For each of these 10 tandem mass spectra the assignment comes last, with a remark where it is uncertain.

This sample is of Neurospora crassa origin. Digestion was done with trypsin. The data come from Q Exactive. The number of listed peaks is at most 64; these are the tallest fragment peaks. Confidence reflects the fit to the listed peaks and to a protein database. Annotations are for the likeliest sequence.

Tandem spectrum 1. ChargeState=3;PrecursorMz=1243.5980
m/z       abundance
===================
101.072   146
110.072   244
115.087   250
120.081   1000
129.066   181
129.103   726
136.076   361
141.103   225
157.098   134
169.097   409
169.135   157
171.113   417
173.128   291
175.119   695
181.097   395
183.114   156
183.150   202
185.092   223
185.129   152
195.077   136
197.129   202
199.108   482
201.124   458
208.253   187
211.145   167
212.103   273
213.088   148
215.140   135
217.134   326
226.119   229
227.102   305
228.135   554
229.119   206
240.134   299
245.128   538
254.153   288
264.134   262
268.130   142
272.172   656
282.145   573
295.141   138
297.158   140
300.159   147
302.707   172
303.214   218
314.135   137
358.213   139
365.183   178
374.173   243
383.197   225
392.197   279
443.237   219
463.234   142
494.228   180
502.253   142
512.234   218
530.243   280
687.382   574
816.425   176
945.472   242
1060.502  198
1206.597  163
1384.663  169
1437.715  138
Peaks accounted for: y(1) +R 175.12; y(2) +K 303.21; y(6) 687.38; y(7) +E 816.43; y(8) +E 945.47; y(9) +D 1060.50; y(12) +PVQ 1384.66; b(2) +IN 228.14; y(4)-17 502.25; y(22)-98(2+) 1206.60; y(26)-98(2+) 1437.72; internal PTT-18 282.15; internal PTT 300.16; internal PFL 358.21; internal EPF 374.17; internal PFF 392.20; internal PFFA 463.23; immonium Q 101.07; immonium F 120.08
Peptide: INPTTTEPFFAPFLTLNSSVS[Phospho]PVQDEEPASEKR (prob. 0.70); INPTTTEPFFAPFLTLNSS[Phospho]VSPVQDEEPASEKR (prob. 0.10); INPTTTEPFFAPFLTLNS[Phospho]SVSPVQDEEPASEKR (prob. 0.05)
The peaks do not settle the modification site.

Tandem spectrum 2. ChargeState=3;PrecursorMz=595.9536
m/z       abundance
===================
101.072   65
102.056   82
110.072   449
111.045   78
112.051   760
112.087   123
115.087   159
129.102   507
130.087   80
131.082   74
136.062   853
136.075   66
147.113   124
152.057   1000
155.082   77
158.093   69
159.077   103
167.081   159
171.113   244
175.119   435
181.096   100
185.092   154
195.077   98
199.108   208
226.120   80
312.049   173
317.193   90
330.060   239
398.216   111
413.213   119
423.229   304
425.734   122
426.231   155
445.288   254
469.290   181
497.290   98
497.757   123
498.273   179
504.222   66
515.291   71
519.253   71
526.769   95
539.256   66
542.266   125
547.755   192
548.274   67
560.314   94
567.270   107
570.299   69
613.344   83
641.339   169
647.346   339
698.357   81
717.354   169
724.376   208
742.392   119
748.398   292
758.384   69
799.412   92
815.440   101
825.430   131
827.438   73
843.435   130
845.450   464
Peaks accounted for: y(1) +K 147.11; y(4) +AAR 445.29; y(5) +D 560.31; y(6) +S 647.35; y(7) +T 748.40; y(8) +P 845.45; y(8)(2+) 423.23; b(2) +SA 159.08; y(1)-18 129.10; y(1)-17 130.09; y(8)-18 827.44; b(6)-98 542.27; b(7)-98 641.34; b(8)-98 742.39; b(9)-98 843.44; a(2) 131.08; immonium R-17 112.09
Peptide: SASRAS[Phospho]VTTPTSDAARK (prob. 0.45); SAS[Phospho]RASVTTPTSDAARK (prob. 0.25); SASRASVTT[Phospho]PTSDAARK (prob. 0.10); S[Phospho]ASRASVTTPTSDAARK (prob. 0.10)
The peaks do not settle the modification site.

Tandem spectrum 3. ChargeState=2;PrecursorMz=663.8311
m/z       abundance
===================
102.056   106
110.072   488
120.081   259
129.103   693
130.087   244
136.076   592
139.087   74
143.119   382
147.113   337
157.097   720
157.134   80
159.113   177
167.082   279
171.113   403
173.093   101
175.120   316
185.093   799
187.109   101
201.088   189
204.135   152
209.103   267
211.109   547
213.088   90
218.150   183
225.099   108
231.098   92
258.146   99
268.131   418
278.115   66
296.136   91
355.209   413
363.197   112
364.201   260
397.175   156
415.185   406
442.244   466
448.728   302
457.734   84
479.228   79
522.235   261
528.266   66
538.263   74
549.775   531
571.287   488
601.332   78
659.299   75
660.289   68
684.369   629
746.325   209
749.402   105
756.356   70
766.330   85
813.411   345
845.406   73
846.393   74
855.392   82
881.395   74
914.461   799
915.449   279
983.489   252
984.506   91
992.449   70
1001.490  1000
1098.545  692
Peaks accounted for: y(1) +K 147.11; y(2) +A 218.15; y(3) +H 355.21; y(4) +S 442.24; y(5) +E 571.29; y(6) +I 684.37; y(7) +E 813.41; y(8) +T 914.46; y(8)(2+) 457.73; y(9) +S 1001.49; y(10) +P 1098.55; y(10)(2+) 549.78; y(1)-18 129.10; y(1)-17 130.09; y(8)-18(2+) 448.73; y(9)-18 983.49; b(2)-18 211.11; a(1) 102.06; internal PS-28 157.10; internal PS-18 167.08; internal PS 185.09; internal HA 209.10; internal TE-18 213.09; internal SH 225.10; internal TE 231.10; internal SHA 296.14; internal PSTE 415.19; internal PSTEI 528.27; immonium H 110.07
Peptide: [Acetyl]-SVPSTEIESHAK (prob. 0.99)

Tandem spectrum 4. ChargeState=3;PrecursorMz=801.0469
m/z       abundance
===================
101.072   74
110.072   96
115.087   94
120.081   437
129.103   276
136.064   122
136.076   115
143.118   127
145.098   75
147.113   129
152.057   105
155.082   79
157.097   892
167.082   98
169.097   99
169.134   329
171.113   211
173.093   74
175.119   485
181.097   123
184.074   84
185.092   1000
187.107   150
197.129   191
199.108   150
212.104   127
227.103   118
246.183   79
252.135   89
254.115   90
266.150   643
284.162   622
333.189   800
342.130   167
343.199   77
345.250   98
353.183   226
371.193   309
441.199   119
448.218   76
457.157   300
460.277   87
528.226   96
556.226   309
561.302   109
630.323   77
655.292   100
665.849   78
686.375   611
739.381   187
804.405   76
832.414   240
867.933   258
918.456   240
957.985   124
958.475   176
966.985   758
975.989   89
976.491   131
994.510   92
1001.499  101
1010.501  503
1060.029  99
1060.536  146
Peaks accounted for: y(1) +R 175.12; y(3) +SA 333.19; y(4) +D 448.22; y(5) +L 561.30; b(2) +SP 185.09; b(3) +V 284.16; b(4) +S 371.19; y(6)-98 630.32; y(12)-98(2+) 665.85; y(13)-98(2+) 739.38; y(15)-98(2+) 832.41; y(16)-98(2+) 867.93; y(17)-98(2+) 918.46; y(18)-98(2+) 966.99; y(19)-98(2+) 1010.50; y(20)-98(2+) 1060.03; b(2)-18 167.08; b(3)-18 266.15; b(4)-18 353.18; a(2) 157.10; a(4) 343.20; internal TA-28 145.10; internal TA-18 155.08; internal AP 169.10; internal PV-28 169.13; internal PT-28 171.11; internal TA 173.09; internal PT-18 181.10; internal VS 187.11; internal PV 197.13; internal PT 199.11; immonium Q 101.07; immonium F 120.08; y(20)-98(2+) M+1 1060.54
Peptide: SPVSPTAGEFTFAPRQS[Phospho]LDSAR (prob. 0.90); SPVSPTAGEFT[Phospho]FAPRQSLDSAR (prob. 0.10)
The peaks do not settle the modification site.

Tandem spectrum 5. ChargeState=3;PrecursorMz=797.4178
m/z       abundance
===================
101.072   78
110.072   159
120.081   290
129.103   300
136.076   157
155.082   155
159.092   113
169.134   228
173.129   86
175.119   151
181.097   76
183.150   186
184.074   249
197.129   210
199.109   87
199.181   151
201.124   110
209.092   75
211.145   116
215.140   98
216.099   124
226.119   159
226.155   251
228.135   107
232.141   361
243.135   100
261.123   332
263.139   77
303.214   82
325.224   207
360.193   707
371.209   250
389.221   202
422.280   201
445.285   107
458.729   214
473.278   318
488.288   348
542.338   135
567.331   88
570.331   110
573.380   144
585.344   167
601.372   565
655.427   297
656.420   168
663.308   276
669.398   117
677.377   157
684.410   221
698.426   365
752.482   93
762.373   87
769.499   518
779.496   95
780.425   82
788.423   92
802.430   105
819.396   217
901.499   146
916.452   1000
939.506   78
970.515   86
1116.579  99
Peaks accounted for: y(1) +R 175.12; y(2) +G 232.14; y(6) 663.31; y(7) +V 762.37; y(8) +G 819.40; y(9) +P 916.45; y(9)(2+) 458.73; y(4)-17(2+) 216.10; b(2)-18 209.09; b(7)-18 802.43; b(8)-18 901.50; b(10)-18 1116.58; a(2) 199.11; immonium Q 101.07; immonium H 110.07; immonium F 120.08
Peptide: EPPVIHFVSQINLPGVSQTDGR (prob. 0.90)

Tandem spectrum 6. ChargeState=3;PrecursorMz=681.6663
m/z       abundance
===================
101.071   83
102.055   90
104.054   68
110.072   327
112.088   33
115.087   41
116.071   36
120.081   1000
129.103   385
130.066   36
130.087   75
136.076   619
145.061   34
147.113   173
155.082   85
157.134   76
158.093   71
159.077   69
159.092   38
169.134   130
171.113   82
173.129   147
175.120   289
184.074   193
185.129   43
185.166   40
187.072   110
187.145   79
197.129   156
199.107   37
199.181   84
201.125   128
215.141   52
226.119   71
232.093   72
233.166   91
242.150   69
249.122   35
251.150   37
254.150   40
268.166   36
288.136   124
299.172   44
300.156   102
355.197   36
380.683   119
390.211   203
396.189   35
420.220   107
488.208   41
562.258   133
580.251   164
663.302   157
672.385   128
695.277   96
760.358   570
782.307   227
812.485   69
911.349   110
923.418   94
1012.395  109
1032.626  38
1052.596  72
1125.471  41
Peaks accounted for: y(1) +R 175.12; y(3) +QS 390.21; y(5) +GD 562.26; y(6) +T 663.30; y(7) +P 760.36; y(7)(2+) 380.68; y(8) +Y 923.42; b(2) +LG 171.11; y(1)-17 158.09; y(4)-17 488.21; b(3)-18 254.15; b(4)-18 355.20; internal GP 155.08; internal GT 159.08; internal TI-28 187.15; internal TI-18 197.13; internal PT 199.11; internal TI 215.14; internal TF 249.12; immonium Q 101.07; immonium M 104.05; immonium R-17 112.09; immonium F 120.08; immonium Y 136.08
Peptide: LGTTITGPMTFYPTGDQSR (prob. 0.90)

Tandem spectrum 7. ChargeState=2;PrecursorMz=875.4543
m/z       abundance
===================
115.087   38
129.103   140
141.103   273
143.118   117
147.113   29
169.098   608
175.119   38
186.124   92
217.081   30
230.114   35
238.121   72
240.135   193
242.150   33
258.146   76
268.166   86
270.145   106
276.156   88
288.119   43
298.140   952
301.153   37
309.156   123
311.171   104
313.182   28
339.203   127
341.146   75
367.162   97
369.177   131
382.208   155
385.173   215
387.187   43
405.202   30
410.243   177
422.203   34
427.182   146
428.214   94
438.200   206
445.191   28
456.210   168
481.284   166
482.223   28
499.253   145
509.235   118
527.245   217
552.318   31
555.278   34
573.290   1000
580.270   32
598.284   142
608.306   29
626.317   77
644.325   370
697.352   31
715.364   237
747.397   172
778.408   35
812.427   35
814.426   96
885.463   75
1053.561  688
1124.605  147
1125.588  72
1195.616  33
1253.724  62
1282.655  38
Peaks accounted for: y(1) +K 147.11; y(2) +E 276.16; y(3) +E 405.20; y(5) +PA 573.29; y(6) +A 644.33; y(7) +A 715.36; y(8) +V 814.43; y(9) +A 885.46; y(11) +PA 1053.56; y(12) +A 1124.61; y(14) +SA 1282.66; b(3) +AVP 268.17; b(4) +A 339.20; b(6) +ES 555.28; b(7) +A 626.32; b(8) +A 697.35; y(1)-18 129.10; y(2)-18 258.15; y(3)-18 387.19; b(7)-18 608.31; a(2) 143.12; internal SAA 230.11; internal AAP 240.14; internal AAV 242.15; internal AES 288.12; internal PAE 298.14; internal AAPA 311.17; internal APAE 369.18; internal PAES 385.17; internal PAAVA 410.24; internal PAEE 427.18; internal PAESA 456.21; internal PAESAA 527.25
Peptide: AVPAESAAPAAVAAPAEEK (prob. 0.98)

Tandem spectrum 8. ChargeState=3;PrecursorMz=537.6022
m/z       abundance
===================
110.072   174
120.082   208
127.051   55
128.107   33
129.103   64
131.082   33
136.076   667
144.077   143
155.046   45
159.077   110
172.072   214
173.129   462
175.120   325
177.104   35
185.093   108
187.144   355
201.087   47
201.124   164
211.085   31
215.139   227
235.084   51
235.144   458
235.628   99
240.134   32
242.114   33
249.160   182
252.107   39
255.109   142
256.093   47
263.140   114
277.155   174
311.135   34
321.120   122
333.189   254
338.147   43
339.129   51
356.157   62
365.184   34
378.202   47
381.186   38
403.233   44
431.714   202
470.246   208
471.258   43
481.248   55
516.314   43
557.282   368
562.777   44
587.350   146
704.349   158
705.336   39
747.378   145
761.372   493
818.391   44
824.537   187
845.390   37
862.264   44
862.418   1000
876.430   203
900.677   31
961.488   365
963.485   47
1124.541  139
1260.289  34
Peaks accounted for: y(1) +R 175.12; y(3) +GT 333.19; y(4) +H 470.25; y(4)(2+) 235.63; y(5) +S 557.28; y(6) +F 704.35; y(7) +G 761.37; y(7)(2+) 381.19; y(8) +T 862.42; y(8)(2+) 431.71; y(9) +V 961.49; y(9)(2+) 481.25; y(10) +Y 1124.54; y(10)(2+) 562.78; b(2) +NG 172.07; y(8)-17 845.39; b(2)-17 155.05; b(3)-18 255.11; b(3)-17 256.09; b(4)-18 356.16; a(2) 144.08; internal GT-28 131.08; internal GT 159.08; internal VT-28 173.13; internal TL-28 187.14; internal VT 201.12; internal TL 215.14; internal YV-28 235.14; internal LY-28 249.16; internal YV 263.14; internal LY 277.16; internal TLY 378.20; immonium H 110.07; immonium F 120.08; immonium Y 136.08
Peptide: NGTTLYVTGFSHGTR (prob. 0.99)

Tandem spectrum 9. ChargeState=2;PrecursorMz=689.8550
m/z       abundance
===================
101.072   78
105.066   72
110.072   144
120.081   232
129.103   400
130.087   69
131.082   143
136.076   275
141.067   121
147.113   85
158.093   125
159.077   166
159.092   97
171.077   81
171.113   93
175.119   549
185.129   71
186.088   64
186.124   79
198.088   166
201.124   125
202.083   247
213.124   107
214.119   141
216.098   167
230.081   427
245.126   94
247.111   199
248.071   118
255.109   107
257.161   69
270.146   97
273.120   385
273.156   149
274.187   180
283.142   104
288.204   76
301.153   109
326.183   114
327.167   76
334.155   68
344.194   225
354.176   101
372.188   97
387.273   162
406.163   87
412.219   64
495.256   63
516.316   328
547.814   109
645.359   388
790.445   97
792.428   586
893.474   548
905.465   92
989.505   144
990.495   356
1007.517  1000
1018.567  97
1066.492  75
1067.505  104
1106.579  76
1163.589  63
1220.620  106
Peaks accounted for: y(1) +R 175.12; y(2) +V 274.19; y(3) +I 387.27; y(4) +E 516.32; y(5) +E 645.36; y(6) +F 792.43; y(7) +T 893.47; y(8) +N 1007.52; y(9) +V 1106.58; y(11) +GG 1220.62; b(2) +AS 159.08; b(3) +G 216.10; b(4) +G 273.12; b(5) +V 372.19; y(1)-17 158.09; y(2)-17 257.16; y(8)-18 989.51; y(8)-17 990.50; y(8)-18(2+) 495.26; b(2)-18 141.07; b(3)-18 198.09; b(4)-18 255.11; b(5)-18 354.18; a(2) 131.08; a(4) 245.13; a(5) 344.19; internal VN-28 186.12; internal SGG 202.08; internal VN 214.12; internal SGGV 301.15; internal FEE 406.16; immonium F 120.08
Peptide: ASGGVNTFEEIVR (prob. 0.99)

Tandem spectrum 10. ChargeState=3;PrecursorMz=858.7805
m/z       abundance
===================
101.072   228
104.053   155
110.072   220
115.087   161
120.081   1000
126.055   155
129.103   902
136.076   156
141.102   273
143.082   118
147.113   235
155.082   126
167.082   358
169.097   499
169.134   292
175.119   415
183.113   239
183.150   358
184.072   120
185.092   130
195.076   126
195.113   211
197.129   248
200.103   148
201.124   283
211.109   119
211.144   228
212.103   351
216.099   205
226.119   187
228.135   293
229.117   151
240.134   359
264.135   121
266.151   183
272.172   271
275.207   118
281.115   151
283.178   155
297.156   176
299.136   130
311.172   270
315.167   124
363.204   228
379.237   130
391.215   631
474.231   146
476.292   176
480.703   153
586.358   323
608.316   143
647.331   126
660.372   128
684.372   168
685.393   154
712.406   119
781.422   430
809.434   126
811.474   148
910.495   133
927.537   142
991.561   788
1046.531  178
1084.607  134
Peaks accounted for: y(1) +R 175.12; y(4) +PSD 474.23; y(6) +PL 684.37; y(7) +P 781.42; y(7)(2+) 391.22; y(9) +PL 991.56; y(13)(2+) 685.39; b(4)-18(2+) 200.10; immonium Q 101.07
Peptide: KSNSVQS[Phospho]LPSPPPAIPLPPLPSDR (prob. 0.40); KSNS[Phospho]VQSLPSPPPAIPLPPLPSDR (prob. 0.20); KSNSVQSLPS[Phospho]PPPAIPLPPLPSDR (prob. 0.20); KS[Phospho]NSVQSLPSPPPAIPLPPLPSDR (prob. 0.10)
The peaks do not settle the modification site.